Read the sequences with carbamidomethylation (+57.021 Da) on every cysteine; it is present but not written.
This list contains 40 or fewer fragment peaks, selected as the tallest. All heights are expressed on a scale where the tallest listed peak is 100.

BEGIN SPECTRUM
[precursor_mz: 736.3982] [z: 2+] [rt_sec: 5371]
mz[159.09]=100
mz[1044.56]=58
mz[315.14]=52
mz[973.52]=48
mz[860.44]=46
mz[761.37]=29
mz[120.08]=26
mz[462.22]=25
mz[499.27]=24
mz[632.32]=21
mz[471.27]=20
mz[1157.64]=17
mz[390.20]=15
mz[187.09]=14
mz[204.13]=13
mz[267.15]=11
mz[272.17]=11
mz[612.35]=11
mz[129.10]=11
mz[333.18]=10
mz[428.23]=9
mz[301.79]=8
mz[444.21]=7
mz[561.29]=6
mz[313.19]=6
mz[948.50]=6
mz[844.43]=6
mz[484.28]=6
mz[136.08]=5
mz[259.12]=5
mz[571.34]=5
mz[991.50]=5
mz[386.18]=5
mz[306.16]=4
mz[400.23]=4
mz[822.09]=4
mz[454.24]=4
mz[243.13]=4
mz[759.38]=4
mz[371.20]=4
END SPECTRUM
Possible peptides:
* GAWLALVEAVEEGK (90%)
PTMs: none | Molecular formula: C67H106N16O21 | Calculated monoisotopic mass: 1470.7718 Da | Precursor mass error: +6.8 ppm | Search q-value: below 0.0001 | Organism: Sordaria macrospora | Measured neutral mass: 1470.782 Da | Residues the ladder does not order: G1-W3, G13-K14
Interpreted peaks:
- 204.13: y2
- 333.18: y3
- 462.22: y4
- 561.29: y5
- 632.32: y6
- 761.37: y7
- 860.44: y8
- 973.52: y9
- 1044.56: y10
- 1157.64: y11
- 315.14: b3
- 428.23: b4
- 499.27: b5
- 612.35: b6
- 129.10: y1-H2O
- 444.21: y4-H2O
- 400.23: a4
- 471.27: a5
- 371.20: int. AWL
- 159.09: immonium W

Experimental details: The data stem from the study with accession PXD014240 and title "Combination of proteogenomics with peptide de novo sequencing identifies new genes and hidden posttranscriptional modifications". The sample is from Sordaria macrospora. Sample details: strain: R19027 (wild type); genotype: wild type; genome: PRJNA391581; material: mycelium; time: 7 days; medium: BMM liquid medium; method: trypsin digestion, pH 8. For digestion, trypsin was used.